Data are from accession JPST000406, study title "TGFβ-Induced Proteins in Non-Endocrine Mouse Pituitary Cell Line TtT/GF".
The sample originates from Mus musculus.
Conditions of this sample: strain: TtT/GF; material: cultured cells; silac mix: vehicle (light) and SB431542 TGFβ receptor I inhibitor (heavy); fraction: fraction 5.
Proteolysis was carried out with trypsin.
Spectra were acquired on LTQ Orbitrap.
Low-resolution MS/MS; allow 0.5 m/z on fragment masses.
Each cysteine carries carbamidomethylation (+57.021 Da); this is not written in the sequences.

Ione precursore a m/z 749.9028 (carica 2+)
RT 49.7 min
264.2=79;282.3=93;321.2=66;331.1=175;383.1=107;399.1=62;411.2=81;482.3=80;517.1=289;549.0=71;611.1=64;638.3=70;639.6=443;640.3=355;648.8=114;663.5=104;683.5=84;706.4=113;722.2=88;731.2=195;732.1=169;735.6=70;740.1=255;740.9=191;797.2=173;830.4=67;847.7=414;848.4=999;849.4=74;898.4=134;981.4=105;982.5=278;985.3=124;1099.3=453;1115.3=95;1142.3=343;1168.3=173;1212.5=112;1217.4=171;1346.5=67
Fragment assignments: 282.3 = y(2) +EK(+6.02), 411.2 = y(3) +E, 638.3 = y(5) +NL, 848.4 = y(7) +PL, 982.5 = y(8) +K(+6.02), 648.8 = y(10)^2+ +QW, 706.4 = y(11)^2+ +D, 331.1 = b(3) +SDQ, 517.1 = b(4) +W, 1217.4 = b(10), 1346.5 = b(11) +E, 264.2 = y(2)-H2O, 830.4 = y(7)-H2O, 731.2 = b(6)-NH3, 849.4 = y(7) isotope
Ranked matches:
- SDQWK(+6.02)PLNLEEK(+6.02), 99%
Modified residues: a heavy SILAC label on K5 and a heavy SILAC label on K12; Mass error: +3.0 ppm; Matched intensity: 40%; Protein match: Eukaryotic translation initiation factor 4 gamma 1 (Eif4g1, Q6NZJ6); Protein positions: 602-613; Organism: Mus musculus; Measured neutral mass: 1497.791 Da; Order taken from the database: P6-L7, N8-L9